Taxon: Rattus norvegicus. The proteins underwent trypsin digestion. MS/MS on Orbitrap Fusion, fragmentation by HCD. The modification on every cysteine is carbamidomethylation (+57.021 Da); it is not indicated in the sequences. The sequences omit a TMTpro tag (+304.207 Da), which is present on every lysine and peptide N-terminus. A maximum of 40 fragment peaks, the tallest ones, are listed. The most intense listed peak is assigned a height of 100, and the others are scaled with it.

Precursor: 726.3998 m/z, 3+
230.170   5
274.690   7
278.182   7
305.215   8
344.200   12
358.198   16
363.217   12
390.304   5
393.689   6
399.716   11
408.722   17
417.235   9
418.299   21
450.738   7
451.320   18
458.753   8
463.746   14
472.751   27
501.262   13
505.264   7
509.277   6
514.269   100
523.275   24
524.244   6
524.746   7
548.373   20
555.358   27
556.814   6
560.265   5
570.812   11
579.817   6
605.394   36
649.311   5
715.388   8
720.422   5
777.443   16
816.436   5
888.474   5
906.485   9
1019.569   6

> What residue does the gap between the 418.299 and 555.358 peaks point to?
The match is histidine (H): gap 137.059, residue mass 137.059.

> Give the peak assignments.
y2^2 (274.690), b2^2 (278.182), tag ion (305.215), b3^2 (358.198), a1 (390.304), b4-18^2 (399.716), b4^2 (408.722), b1 (418.299), y1 (451.320), b5-18^2 (463.746), b5^2 (472.751), b6-18^2 (514.269), b6^2 (523.275), y2 (548.373), b2 (555.358), b7-18^2 (570.812), b7^2 (579.817), y3 (605.394), b3 (715.388), y4 (720.422), y5 (777.443), b4 (816.436), y6-18 (888.474), y6 (906.485), y7 (1019.569)

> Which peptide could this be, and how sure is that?
IHCTQTLLEGDGPK (0.99)

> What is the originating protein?
Cellular retinoic acid-binding protein 1 (Crabp1, P62966), residues 94 to 107.

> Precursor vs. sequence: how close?
Compared with the calculated m/z (726.4009), the error amounts to -1.5 ppm.

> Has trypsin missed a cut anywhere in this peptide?
Count: 0.